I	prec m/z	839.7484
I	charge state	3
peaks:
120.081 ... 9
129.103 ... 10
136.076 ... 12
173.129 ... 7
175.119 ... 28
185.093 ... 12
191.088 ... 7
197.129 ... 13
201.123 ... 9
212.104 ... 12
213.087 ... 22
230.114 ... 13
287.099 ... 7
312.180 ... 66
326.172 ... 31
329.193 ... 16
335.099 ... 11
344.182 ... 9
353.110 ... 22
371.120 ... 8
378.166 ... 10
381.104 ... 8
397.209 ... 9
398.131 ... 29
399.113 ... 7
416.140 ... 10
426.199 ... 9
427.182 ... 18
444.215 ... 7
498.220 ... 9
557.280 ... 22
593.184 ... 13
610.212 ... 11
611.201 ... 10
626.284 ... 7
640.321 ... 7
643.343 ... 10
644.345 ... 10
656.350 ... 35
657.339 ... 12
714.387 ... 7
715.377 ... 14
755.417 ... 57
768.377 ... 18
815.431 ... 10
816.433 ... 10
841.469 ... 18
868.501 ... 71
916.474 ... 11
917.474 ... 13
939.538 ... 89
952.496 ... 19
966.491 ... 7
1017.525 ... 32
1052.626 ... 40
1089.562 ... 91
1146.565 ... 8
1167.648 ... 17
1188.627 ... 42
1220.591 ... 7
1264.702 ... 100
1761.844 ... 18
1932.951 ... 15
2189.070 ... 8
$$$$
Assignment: QTVDAAGLAGC(cam)DAVVHLAGAGVGDHR - secure
Calculated mass: 2516.2190 Da; Error: +1.7 ppm; Matched intensity: 34%; Species: Streptomyces rimosus; Observed mass: 2516.223 Da; Residues whose order the peaks leave open: Q1-T2, G7-L8, A9-A13, L17-A18, G19-A20, G21-V22, G23-D24
Matched peaks:
175.119 → y1
212.104 → b2-18
213.087 → b2-17
230.114 → b2
312.180 → y2
426.199 → b4-18
427.182 → b4-17
444.215 → b4
498.220 → b5-17
626.284 → b7-17
640.321 → y6
644.345 → y13^2
768.377 → y8
952.496 → y10
966.491 → y20^2
1017.525 → b22^2
1089.562 → y11
1188.627 → y12
1761.844 → y18
2189.070 → y23

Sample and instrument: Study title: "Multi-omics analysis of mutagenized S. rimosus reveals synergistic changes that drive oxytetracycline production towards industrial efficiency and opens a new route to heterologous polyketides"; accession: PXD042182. The biological source of the sample is Streptomyces rimosus subsp. rimosus. Conditions of this sample: material: cells. Proteins were subjected to digestion with trypsin. The mass spectrometer used for acquisition was Q Exactive HF. Note that fragments of known charge are reported as if singly charged.